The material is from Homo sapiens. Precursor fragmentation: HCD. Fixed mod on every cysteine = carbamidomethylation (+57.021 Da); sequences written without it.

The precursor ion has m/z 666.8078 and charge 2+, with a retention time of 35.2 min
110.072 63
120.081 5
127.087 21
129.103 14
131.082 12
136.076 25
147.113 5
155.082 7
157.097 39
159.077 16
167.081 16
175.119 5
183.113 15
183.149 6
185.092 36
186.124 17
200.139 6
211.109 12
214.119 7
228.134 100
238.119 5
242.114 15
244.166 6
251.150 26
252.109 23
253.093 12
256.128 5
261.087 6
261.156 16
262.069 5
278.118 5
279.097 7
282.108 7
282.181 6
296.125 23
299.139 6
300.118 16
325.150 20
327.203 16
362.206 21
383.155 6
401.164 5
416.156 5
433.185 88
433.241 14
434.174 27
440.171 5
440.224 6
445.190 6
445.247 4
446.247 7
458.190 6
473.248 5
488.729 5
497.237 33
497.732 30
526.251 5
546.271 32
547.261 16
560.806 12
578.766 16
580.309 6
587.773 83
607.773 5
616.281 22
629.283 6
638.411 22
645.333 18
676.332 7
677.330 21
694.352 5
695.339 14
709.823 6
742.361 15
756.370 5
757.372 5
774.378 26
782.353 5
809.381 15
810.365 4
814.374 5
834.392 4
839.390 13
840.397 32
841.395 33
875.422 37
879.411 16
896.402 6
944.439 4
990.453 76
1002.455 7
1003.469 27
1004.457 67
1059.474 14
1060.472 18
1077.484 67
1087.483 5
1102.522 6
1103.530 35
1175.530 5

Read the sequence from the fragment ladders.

Given a precursor m/z of 666.8078 and a charge of 2+, the neutral mass equals 1331.601 Da.

For the y series, read from the C-terminus and start from water plus a proton (19.018):
y2 296.125: +277.107 = a gap that fits N + Y (order open)
y3 433.185: +137.060 = H
y4 546.271: +113.086 = L/I
y5 645.333: +99.062 = V
y6 774.378: +129.045 = E
y7 875.422: +101.044 = T
y8 990.453: +115.031 = perhaps D
y9 1077.484: +87.031 = S
Mass difference, last y ion to MH+: 255.12 = unidentified residues

For the b series, read from the N-terminus and start from a proton (1.007):
b2 159.077: +158.070 = a gap that fits A + S, or G + T (order open)
b3 256.128: +97.051 = P
b5 458.190: +202.062 = a gap that fits A + M, or D + S (order open)

Sequence with mass gaps: [gap 158.070]PS[gap 115.031]TEVLH[gap 277.107]. L stands for leucine or isoleucine, which have the same mass.

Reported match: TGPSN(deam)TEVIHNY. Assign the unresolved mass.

Gap 158.070 -> TG (158.069)
Gap 115.031 -> N(deam) (115.027)
Gap 277.107 -> NY (277.106)
Total: 1331.599 Da calculated, 1331.601 Da from the precursor.

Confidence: very strong, 99%
Assigned peaks: 110.072 [Imm-H], 127.087 [int. GP-CO], 131.082 [a2], 136.076 [Imm-Y], 155.082 [int. GP], 157.097 [int. PS-CO], 159.077 [b2], 167.081 [int. PS-H2O], 185.092 [int. PS], 228.134 [a3], 238.119 [b3-H2O], 242.114 [int. GPS], 251.150 [int. IH], 252.109 [int. HN], 256.128 [b3], 279.097 [y2-NH3], 282.108 [int. PSN(deam)-H2O], 296.125 [y2], 300.118 [int. PSN(deam)], 325.150 [b4-H2O], 401.164 [int. PSN(deam)T], 416.156 [y3-NH3], 433.185 [y3], 440.171 [b5-H2O], 445.190 [int. N(deam)TEV], 458.190 [b5], 546.271 [y4], 578.766 [y10-H2O 2+], 587.773 [y10 2+], 607.773 [y11-NH3 2+], 616.281 [y11 2+], 645.333 [y5], 756.370 [y6-H2O], 774.378 [y6], 875.422 [y7], 990.453 [y8], 1059.474 [y9-H2O], 1060.472 [y9-NH3], 1077.484 [y9]